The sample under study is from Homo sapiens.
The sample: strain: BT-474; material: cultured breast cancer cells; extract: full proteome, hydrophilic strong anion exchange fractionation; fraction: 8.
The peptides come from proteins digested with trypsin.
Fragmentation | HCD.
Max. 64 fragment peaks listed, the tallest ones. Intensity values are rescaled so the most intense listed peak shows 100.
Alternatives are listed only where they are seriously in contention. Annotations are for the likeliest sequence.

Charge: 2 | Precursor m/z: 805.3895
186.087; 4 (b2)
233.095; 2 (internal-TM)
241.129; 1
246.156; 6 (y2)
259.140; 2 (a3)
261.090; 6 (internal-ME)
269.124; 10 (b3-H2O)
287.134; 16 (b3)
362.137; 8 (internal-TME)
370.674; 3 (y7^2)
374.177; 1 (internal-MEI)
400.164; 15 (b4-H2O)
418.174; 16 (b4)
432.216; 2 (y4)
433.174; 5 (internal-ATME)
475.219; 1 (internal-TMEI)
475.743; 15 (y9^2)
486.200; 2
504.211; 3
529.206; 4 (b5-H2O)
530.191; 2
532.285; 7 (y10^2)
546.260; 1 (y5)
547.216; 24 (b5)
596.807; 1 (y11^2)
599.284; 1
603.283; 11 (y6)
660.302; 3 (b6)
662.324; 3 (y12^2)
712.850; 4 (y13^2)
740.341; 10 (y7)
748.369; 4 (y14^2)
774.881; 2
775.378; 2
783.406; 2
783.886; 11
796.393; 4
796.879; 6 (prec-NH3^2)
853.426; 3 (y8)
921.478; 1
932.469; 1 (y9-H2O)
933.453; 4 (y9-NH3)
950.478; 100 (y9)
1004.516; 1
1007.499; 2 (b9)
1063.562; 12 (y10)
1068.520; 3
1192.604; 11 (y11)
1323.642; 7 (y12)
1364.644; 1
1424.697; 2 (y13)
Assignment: (+43.01)-AATMEIPIHGNGEAR, 0.99
Modifications: carbamylation on the N-terminus | Monoisotopic mass: 1608.7678 Da | Precursor error: -2.1 ppm | Share of listed intensity explained: 90% | Taxon: Homo sapiens | Neutral mass: 1608.764 Da | Order not fixed by the main ion series: G12-E13, A14-R15